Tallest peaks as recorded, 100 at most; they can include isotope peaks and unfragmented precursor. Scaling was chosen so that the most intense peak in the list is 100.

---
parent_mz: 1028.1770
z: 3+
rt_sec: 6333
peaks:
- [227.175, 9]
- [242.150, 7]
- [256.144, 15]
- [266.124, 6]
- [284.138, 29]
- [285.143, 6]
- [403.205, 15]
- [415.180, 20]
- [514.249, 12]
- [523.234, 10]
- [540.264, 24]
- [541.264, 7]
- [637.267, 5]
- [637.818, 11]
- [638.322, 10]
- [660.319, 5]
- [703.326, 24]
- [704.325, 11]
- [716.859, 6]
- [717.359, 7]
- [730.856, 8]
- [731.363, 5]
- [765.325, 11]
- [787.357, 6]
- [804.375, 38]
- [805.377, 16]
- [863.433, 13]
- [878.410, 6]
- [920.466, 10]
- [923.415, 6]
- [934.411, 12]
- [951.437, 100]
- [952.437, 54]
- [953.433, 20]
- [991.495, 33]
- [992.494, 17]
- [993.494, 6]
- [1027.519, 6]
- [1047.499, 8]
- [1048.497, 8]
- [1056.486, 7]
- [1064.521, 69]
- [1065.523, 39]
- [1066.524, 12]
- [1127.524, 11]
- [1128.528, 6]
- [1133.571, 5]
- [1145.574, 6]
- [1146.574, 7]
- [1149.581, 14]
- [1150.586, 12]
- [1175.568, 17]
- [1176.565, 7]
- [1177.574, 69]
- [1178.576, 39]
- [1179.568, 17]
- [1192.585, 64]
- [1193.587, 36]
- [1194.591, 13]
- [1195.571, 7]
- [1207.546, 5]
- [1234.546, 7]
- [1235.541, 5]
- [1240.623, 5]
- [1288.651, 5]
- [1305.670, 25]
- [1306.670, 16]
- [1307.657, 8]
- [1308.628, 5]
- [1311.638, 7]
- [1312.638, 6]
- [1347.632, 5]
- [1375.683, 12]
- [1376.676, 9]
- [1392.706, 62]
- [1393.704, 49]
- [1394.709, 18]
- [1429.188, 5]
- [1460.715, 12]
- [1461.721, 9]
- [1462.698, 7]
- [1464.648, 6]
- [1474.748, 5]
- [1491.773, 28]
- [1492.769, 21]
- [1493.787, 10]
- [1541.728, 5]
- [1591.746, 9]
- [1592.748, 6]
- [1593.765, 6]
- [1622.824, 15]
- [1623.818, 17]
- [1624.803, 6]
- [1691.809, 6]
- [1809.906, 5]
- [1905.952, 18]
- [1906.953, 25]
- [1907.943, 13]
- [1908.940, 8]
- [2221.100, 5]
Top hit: IIGGQDAAHGAWPWMVSLQIFTYHNNR, 99%
Modified residues: none; Formula: C141H204N40O37S; Monoisotopic mass: 3081.5032 Da; Share of listed intensity explained: 86%; Precursor neutral mass: 3081.509 Da; Residues whose order the peaks leave open: G3-H9, N25-R27
Assigned peaks:
| m/z | ion |
|---|---|
| 227.175 | b2 |
| 242.150 | int LQ |
| 256.144 | int WP-CO |
| 266.124 | int AHG |
| 284.138 | int WP |
| 285.143 | int WP+i |
| 403.205 | y3 |
| 415.180 | int PWM |
| 514.249 | int PWMV |
| 523.234 | y4-NH3 |
| 540.264 | y4 |
| 541.264 | y4+i |
| 637.818 | b13^2 |
| 638.322 | b13^2+i |
| 703.326 | y5 |
| 704.325 | y5+i |
| 730.856 | b14^2 |
| 731.363 | b14^2+i |
| 787.357 | y6-NH3 |
| 804.375 | y6 |
| 805.377 | y6+i |
| 863.433 | b9 |
| 920.466 | b10 |
| 934.411 | y7-NH3 |
| 951.437 | y7 |
| 952.437 | y7+i |
| 953.433 | y7+2i |
| 991.495 | b11 |
| 992.494 | b11+i |
| 993.494 | b11+2i |
| 1047.499 | y8-NH3 |
| 1048.497 | y8-NH3+i |
| 1064.521 | y8 |
| 1065.523 | y8+i |
| 1066.524 | y8+2i |
| 1149.581 | a12 |
| 1150.586 | a12+i |
| 1175.568 | y9-NH3 |
| 1176.565 | y9-NH3+i |
| 1177.574 | b12 |
| 1178.576 | b12+i |
| 1192.585 | y9 |
| 1193.587 | y9+i |
| 1194.591 | y9+2i |
| 1288.651 | y10-NH3 |
| 1305.670 | y10 |
| 1306.670 | y10+i |
| 1375.683 | y11-NH3 |
| 1376.676 | y11-NH3+i |
| 1392.706 | y11 |
| 1393.704 | y11+i |
| 1394.709 | y11+2i |
| 1460.715 | b14 |
| 1461.721 | b14+i |
| 1474.748 | y12-NH3 |
| 1491.773 | y12 |
| 1492.769 | y12+i |
| 1591.746 | b15 |
| 1592.748 | b15+i |
| 1593.765 | b15+2i |
| 1622.824 | y13 |
| 1623.818 | y13+i |
| 1905.952 | y15 |
| 1906.953 | y15+i |
| 1907.943 | y15+2i |
| 1908.940 | y15+3i |

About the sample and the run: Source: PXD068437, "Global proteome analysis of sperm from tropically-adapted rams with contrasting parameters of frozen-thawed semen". Species of origin: Ovis aries. Experimental condition: strain: hair sheep. Digestion was done with trypsin. Acquired on Q Exactive Plus.